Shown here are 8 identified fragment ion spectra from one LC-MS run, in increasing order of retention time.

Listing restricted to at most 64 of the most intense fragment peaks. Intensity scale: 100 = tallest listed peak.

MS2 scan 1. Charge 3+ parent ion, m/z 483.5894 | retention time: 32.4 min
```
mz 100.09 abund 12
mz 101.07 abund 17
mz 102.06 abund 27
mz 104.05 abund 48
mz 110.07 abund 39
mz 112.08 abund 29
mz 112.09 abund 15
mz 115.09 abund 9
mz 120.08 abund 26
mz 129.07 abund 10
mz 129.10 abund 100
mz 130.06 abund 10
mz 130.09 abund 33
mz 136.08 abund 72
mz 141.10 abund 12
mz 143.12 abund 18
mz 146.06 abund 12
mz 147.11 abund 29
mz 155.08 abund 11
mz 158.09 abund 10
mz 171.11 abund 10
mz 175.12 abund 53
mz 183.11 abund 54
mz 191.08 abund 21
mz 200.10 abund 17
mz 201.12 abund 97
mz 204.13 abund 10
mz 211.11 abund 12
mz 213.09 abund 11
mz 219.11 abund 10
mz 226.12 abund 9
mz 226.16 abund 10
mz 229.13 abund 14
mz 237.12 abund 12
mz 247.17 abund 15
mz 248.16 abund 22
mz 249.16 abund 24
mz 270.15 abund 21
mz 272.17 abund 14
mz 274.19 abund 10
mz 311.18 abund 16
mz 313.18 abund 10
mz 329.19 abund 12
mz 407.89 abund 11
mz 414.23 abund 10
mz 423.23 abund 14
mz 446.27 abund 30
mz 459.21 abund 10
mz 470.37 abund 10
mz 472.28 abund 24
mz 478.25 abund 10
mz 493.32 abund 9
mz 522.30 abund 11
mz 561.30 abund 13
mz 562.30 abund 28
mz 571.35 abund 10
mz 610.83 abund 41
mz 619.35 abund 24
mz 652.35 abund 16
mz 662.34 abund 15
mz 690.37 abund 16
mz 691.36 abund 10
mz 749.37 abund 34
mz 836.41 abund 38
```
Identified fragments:
y(1) +K	147.11
y(2) +T	248.16
y(10)^2+	562.30
y(11)^2+ +P	610.83
b(5)^2+	270.15
y(1)-H2O	129.10
y(1)-NH3	130.09
b(2)-H2O	211.11
a(1)	102.06
a(2)	201.12
int. PGR	311.18
int. PGRPIM	652.35
immonium M	104.05
immonium R-NH3	112.09
immonium Y	136.08
Sequences that fit:
* EVPGRPIMYGTTK	90%

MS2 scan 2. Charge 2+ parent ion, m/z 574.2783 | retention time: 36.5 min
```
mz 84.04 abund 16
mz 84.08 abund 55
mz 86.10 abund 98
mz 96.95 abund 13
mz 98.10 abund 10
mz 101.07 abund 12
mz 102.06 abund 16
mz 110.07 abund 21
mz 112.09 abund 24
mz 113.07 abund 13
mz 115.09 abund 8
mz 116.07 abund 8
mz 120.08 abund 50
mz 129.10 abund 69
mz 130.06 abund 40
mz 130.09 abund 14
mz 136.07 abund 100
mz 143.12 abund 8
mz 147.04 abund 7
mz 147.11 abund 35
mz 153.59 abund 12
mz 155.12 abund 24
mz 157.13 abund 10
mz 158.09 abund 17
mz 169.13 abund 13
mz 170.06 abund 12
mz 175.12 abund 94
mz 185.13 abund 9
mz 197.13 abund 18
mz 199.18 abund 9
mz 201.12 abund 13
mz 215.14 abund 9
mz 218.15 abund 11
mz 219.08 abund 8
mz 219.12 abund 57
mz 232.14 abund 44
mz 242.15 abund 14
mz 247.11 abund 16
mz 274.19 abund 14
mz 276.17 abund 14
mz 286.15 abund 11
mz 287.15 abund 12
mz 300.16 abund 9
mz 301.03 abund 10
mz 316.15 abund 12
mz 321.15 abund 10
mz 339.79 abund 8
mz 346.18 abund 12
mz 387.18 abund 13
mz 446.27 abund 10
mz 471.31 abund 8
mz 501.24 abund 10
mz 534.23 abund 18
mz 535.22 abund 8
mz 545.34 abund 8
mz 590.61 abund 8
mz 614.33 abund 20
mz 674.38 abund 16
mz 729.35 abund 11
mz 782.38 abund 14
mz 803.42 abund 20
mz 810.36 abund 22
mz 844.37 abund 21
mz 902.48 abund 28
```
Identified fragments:
y(1) +R	175.12
y(3) +YY	501.24
y(4) +L	614.33
y(5) +D	729.35
y(6) +D	844.37
b(4)	534.23
b(6) +LY	810.36
y(1)-NH3	158.09
y(2)-NH3	321.15
b(2)-NH3	287.15
a(6)	782.38
immonium L/I	86.10
immonium R-NH3	112.09
immonium F	120.08
immonium Y	136.07
Sequences that fit:
* FRDDLYYR	99%

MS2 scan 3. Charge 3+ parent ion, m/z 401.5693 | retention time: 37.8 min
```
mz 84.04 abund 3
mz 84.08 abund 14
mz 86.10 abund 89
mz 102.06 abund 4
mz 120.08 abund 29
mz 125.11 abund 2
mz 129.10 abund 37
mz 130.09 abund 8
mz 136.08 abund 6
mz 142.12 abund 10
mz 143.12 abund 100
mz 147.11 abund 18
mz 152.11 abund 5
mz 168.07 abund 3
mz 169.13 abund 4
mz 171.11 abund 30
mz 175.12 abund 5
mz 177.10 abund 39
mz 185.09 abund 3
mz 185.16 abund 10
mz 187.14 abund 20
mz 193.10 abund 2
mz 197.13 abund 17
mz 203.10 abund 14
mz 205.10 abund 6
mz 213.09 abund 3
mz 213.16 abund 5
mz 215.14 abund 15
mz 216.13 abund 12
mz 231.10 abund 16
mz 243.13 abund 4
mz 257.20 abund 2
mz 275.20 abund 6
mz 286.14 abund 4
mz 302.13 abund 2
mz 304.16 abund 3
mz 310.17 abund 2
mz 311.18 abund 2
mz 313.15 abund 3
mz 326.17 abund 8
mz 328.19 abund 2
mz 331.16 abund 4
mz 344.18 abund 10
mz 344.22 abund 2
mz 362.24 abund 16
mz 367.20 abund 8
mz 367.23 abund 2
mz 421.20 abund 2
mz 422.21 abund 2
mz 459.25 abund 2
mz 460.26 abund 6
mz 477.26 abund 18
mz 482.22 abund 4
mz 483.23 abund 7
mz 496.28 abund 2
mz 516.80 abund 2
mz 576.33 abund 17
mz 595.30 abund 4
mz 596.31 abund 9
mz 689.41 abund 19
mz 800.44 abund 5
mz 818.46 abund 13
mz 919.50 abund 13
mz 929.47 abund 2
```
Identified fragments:
y(1) +K	147.11
y(2) +K	275.20
y(3) +S	362.24
y(4) +D	477.26
y(5) +V	576.33
y(6) +L	689.41
y(7) +E	818.46
y(8) +T	919.50
y(8)^2+	460.26
y(9)^2+ +L	516.80
b(2) +AV	171.11
y(1)-H2O	129.10
y(1)-NH3	130.09
y(2)-H2O	257.20
y(4)-H2O	459.25
y(7)-H2O	800.44
b(4)-H2O	367.23
b(5)-H2O	496.28
a(2)	143.12
int. VL-CO	185.16
int. LT-CO	187.14
int. LT-H2O	197.13
int. TE-CO	203.10
int. TE-H2O	213.09
int. VL	213.16
int. LT	215.14
int. SK	216.13
int. TE	231.10
int. EL	243.13
int. VDS	302.13
int. DSK-H2O	313.15
int. LTE-H2O	326.17
int. LVD	328.19
int. DSK	331.16
int. LTE	344.18
immonium E-H2O	84.04
immonium K-NH3	84.08
immonium L/I	86.10
immonium E	102.06
Sequences that fit:
* AVLTELVDSKK	99%

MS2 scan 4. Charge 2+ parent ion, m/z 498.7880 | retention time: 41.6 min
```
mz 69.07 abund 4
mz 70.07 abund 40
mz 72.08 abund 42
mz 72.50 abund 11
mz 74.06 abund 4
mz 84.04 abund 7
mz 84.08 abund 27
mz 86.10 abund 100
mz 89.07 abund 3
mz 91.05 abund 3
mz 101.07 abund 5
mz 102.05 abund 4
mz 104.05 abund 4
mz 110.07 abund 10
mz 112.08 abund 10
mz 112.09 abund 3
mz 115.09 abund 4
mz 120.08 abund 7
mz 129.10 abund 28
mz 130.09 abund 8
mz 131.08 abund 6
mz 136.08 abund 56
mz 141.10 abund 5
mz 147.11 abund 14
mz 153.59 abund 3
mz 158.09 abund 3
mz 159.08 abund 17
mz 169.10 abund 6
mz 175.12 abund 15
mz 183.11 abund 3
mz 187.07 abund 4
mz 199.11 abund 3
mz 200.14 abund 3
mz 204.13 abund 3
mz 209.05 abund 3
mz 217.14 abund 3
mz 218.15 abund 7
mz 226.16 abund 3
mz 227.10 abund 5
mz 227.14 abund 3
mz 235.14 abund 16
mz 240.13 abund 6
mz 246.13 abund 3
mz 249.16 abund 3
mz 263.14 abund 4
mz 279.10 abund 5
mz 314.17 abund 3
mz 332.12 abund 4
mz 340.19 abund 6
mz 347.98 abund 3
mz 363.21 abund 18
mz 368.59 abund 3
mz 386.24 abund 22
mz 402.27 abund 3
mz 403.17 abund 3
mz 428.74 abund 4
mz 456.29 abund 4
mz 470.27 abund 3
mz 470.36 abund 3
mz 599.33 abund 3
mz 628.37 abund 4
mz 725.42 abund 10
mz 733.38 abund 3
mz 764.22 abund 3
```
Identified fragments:
y(1) +K	147.11
y(2) +A	218.15
y(4) +PA	386.24
y(6) +EL	628.37
y(7) +P	725.42
y(7)^2+	363.21
b(2) +SA	159.08
y(1)-H2O	129.10
y(1)-NH3	130.09
y(2)-H2O	200.14
a(2)	131.08
int. PAA	240.13
int. LPE	340.19
immonium P	70.07
immonium E-H2O	84.04
immonium K-NH3	84.08
immonium L/I	86.10
immonium E	102.05
Sequences that fit:
* SALPELPAAK	99%

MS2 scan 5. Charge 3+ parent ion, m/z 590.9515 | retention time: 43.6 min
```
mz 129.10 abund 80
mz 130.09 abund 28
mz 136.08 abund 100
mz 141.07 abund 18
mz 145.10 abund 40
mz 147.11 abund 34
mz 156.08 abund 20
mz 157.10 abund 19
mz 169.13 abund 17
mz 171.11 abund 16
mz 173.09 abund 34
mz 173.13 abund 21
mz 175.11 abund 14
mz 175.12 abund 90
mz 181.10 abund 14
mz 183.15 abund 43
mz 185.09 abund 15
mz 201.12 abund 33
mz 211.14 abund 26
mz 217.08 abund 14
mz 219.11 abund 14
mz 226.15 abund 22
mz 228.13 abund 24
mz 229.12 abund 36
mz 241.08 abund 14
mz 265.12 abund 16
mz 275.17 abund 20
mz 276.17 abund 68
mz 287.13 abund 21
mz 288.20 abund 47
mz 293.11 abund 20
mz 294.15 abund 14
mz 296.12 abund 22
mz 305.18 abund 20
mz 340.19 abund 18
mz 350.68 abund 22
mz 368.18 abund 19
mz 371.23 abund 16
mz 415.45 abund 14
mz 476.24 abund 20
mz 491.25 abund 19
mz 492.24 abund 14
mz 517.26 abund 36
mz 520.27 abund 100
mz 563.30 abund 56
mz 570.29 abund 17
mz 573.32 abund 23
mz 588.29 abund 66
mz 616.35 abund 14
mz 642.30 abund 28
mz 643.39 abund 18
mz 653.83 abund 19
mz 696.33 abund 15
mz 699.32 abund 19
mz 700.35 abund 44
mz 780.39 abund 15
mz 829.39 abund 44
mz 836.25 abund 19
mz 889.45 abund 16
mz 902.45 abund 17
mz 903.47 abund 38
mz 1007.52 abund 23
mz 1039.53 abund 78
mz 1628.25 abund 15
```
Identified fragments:
y(1) +R	175.12
y(2) +T	276.17
y(5) +GMV	563.30
y(6) +H	700.35
y(6)^2+	350.68
y(7) +E	829.39
y(9) +PI	1039.53
y(9)^2+	520.27
b(2) +LG	171.11
y(12)-H2O^2+	653.83
int. PIE	340.19
Sequences that fit:
* LGM(+15.99)EEGVPIEHGMVTR	90%

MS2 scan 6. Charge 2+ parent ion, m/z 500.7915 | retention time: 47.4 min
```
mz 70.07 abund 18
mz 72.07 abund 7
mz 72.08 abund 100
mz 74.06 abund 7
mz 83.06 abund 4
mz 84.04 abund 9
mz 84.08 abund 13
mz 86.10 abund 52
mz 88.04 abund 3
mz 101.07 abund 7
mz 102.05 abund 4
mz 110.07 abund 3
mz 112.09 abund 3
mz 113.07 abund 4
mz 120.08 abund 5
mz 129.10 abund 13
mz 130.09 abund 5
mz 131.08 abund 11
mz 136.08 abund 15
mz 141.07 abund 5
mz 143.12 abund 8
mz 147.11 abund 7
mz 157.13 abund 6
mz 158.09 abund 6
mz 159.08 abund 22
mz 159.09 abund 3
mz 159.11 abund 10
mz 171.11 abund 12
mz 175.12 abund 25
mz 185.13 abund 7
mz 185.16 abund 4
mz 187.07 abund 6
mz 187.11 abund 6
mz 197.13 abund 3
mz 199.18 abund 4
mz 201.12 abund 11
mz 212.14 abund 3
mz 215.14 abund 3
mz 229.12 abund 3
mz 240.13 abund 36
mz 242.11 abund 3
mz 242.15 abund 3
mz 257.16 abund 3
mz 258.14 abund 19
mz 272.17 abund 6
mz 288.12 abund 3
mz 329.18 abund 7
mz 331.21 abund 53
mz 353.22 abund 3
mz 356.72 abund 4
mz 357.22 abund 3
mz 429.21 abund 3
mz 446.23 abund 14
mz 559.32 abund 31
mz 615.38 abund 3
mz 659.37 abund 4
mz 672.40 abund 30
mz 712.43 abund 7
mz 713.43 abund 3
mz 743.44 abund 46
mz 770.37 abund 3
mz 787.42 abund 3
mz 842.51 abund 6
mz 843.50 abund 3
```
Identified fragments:
y(1) +R	175.12
y(3) +GV	331.21
y(4) +D	446.23
y(5) +L	559.32
y(6) +L	672.40
y(7) +A	743.44
y(8) +V	842.51
b(2) +AS	159.08
b(3) +V	258.14
b(4) +A	329.18
y(1)-NH3	158.09
y(2)-NH3	257.16
y(4)-NH3	429.21
b(2)-H2O	141.07
b(3)-H2O	240.13
a(2)	131.08
int. VA-CO	143.12
int. AL-CO	157.13
int. SV-CO	159.11
int. VA	171.11
int. AL	185.13
int. SV	187.11
int. LD-CO	201.12
int. LD	229.12
immonium V	72.08
immonium L/I	86.10
immonium D	88.04
immonium R-NH3	112.09
Sequences that fit:
* ASVALLDGVR	99%

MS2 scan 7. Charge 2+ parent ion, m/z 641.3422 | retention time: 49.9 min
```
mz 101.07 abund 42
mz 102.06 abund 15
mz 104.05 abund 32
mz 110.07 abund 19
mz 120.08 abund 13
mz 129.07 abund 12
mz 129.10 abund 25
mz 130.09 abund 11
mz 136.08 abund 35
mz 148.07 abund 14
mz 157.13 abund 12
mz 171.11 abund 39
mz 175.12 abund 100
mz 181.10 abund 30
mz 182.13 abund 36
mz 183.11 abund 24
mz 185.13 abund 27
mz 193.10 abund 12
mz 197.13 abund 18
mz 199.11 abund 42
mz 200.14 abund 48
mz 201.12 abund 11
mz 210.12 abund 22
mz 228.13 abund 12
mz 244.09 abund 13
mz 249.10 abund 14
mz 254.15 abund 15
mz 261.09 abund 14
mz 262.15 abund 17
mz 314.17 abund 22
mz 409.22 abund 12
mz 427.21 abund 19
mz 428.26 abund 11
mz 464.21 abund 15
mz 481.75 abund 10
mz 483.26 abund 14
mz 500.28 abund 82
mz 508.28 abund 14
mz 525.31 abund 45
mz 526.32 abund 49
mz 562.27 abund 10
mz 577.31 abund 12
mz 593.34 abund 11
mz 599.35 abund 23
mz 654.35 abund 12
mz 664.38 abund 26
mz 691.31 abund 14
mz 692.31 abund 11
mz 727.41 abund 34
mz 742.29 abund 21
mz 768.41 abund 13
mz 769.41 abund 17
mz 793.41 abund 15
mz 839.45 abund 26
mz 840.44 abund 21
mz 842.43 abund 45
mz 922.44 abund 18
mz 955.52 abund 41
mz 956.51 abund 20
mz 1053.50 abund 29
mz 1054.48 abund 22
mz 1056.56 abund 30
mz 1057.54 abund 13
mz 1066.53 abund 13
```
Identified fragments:
y(1) +R	175.12
y(4) +PLD	500.28
y(5) +V	599.35
y(6) +Q	727.41
y(7) +D	842.43
y(8) +L	955.52
y(9) +T	1056.56
y(10)^2+ +P	577.31
b(2) +GA	129.07
y(4)-NH3	483.26
a(2)	101.07
int. PTLD	427.21
Sequences that fit:
* GAPTLDQVPLDR	99%

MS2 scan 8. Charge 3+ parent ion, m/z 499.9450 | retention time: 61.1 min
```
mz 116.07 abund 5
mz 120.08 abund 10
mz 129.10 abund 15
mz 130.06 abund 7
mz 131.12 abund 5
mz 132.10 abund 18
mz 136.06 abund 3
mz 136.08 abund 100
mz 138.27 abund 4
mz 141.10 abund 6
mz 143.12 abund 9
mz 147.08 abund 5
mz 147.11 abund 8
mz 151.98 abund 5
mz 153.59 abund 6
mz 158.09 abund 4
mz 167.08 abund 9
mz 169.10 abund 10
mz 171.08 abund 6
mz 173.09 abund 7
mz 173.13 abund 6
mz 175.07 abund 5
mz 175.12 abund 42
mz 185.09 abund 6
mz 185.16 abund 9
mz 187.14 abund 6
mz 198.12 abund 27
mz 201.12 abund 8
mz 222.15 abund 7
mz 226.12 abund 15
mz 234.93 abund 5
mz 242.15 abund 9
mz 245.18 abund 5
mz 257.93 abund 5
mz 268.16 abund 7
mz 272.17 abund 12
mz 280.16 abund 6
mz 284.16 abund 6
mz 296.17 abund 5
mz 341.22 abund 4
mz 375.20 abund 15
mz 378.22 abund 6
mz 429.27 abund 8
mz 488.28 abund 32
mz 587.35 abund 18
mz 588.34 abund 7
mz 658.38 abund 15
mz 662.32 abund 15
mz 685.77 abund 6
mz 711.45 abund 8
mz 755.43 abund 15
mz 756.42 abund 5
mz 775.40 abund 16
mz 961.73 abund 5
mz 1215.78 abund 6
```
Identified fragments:
y(1) +R	175.12
y(3) +AE	375.20
y(4) +I	488.28
y(5) +V	587.35
y(6) +A	658.38
y(7) +P	755.43
y(7)^2+	378.22
y(1)-NH3	158.09
b(2)-H2O	171.08
b(3)-H2O	284.16
int. PAV	268.16
Sequences that fit:
* STLQIAEPAVIAER	90%

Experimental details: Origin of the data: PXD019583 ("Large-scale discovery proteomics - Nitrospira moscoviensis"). The material is from Nitrospira moscoviensis. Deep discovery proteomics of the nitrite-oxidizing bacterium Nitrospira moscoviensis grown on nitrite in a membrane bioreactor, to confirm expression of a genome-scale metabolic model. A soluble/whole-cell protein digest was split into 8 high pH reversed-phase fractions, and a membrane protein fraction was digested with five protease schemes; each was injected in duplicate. Sample details: run type: fraction series; strain: M-1; genome: NZ_CP011801.1; material: cells; medium: NOB mineral salts medium with nitrite; setting: membrane bioreactor, steady state; extract: soluble protein fraction, high pH reversed-phase fractionated; fraction: high pH fraction 3. Digestion enzyme: trypsin. Data acquired on Q Exactive.